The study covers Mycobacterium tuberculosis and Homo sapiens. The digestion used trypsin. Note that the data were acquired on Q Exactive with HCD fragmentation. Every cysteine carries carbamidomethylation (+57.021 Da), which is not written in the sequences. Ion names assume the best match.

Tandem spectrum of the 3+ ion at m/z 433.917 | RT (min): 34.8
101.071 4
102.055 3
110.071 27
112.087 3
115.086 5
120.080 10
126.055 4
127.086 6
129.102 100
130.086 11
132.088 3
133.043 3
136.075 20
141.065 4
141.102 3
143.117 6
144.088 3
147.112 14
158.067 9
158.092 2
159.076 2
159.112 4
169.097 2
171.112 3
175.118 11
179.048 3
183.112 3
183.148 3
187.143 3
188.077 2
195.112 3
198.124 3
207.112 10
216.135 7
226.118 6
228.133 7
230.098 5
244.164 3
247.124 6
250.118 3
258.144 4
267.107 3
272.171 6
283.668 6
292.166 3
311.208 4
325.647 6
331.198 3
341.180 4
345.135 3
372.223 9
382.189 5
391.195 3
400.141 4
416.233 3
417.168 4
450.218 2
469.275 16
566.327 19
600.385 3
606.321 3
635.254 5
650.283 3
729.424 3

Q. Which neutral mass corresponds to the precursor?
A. 1298.729 Da [(m/z − 1.00728) × 3].

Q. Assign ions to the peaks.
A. 147.112 (y_1) | 372.223 (y_3) | 469.275 (y_4) | 566.327 (y_5) | 283.668 (y_5++) | 216.135 (b_2) | 606.321 (b_5) | 129.102 (y_1-H2O) | 130.086 (y_1-NH3) | 258.144 (y_2-NH3) | 198.124 (b_2-H2O) | 311.208 (b_3-H2O) | 292.166 (PPP internal) | 391.195 (LNY internal) | 101.071 (immonium Q) | 136.075 (immonium Y)

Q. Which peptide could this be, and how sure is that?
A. SKLNYKPPPQK
Chance of being right: 99%
Alternatives: nothing close

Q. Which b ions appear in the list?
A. b2 and b5.

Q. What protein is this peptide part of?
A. Rho GDP-dissociation inhibitor 2 (ARHGDIB, P52566, Homo sapiens), residues 20 to 30.